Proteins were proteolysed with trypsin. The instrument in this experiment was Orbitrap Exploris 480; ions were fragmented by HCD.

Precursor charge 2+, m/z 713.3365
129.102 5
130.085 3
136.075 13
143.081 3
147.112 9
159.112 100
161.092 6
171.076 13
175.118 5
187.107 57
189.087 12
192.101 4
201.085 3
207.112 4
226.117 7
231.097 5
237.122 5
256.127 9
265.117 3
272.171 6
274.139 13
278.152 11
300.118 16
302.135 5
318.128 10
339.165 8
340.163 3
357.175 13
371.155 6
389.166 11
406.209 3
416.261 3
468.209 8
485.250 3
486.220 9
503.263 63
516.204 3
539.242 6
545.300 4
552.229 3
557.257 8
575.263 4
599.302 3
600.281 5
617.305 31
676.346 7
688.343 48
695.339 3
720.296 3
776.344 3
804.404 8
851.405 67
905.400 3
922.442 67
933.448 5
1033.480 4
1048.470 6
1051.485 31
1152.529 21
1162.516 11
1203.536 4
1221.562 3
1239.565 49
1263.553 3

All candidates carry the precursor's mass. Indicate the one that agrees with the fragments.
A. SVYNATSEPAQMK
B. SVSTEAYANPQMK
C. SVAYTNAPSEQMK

The answer is B, SVSTEAYANPQMK. Matched b and y ions stand at 5 for A, 14 for B and 6 for C.

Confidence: 0.99
Peak labels:
y1-H2O: 129.102
y1-NH3: 130.085
immonium Y: 136.075
y1: 147.112
a2: 159.112
ST-CO internal: 161.092
ST-H2O internal: 171.076
b2: 187.107
ST internal: 189.087
EA internal: 201.085
PQ internal: 226.117
TE internal: 231.097
b3-H2O: 256.127
b3: 274.139
y2: 278.152
STE-H2O internal: 300.118
TEA internal: 302.135
STE internal: 318.128
NPQ internal: 340.163
b4-H2O: 357.175
STEA internal: 389.166
y3: 406.209
y4-H2O: 485.250
b5-H2O: 486.220
y4: 503.263
b6-H2O: 557.257
b6: 575.263
y5-NH3: 600.281
y5: 617.305
y6: 688.343
y7: 851.405
b9-H2O: 905.400
y8: 922.442
y9-H2O: 1033.480
y9: 1051.485
y10: 1152.529
y11-H2O: 1221.562
y11: 1239.565
Probable co-eluting peptide: YTNDEQMELQR (2+), giving y1 175.118, b2 265.117, y3 416.261, y4 545.300, y5 676.346, y6 804.404, y7 933.448, y8 1048.470, y9 1162.516, y10 1263.553